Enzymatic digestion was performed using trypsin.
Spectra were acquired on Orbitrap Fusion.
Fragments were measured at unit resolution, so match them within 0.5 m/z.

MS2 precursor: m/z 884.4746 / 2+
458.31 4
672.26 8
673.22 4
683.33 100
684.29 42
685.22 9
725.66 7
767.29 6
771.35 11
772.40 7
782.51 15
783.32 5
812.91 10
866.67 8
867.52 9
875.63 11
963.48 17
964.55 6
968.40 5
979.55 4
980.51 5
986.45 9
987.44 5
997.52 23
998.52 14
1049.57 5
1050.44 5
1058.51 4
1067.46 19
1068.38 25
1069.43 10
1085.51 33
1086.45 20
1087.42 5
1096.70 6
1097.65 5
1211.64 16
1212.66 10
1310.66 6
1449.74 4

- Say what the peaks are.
  y4 458.31
y6 +PQ 683.33
y7 +V 782.51
y9 +NT 997.52
y10 +V 1096.70
y11 +D 1211.64
b5 672.26
b6 +V 771.35
b8 +NT 986.45
b9 +V 1085.51
y9-H2O 979.55
y9-NH3 980.51
b7-H2O 867.52
b8-H2O 968.40
b9-H2O 1067.46
parent-H2O^2 875.63
b5+i 673.22
y6+i 684.29
b6+i 772.40
y7+i 783.32
b8+i 987.44
y9+i 998.52
b9+i 1086.45
y10+i 1097.65
y11+i 1212.66

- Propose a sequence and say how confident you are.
  FYFVDVNTVPQALVR
Confidence: 0.99

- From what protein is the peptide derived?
  Thioredoxin domain-containing protein (KP509_14G067600, A0A8T2TB02), residues 146 to 160.

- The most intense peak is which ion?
  What appears at m/z 683.33 is y6, namely the last 6 residues (PQALVR), charge 1+.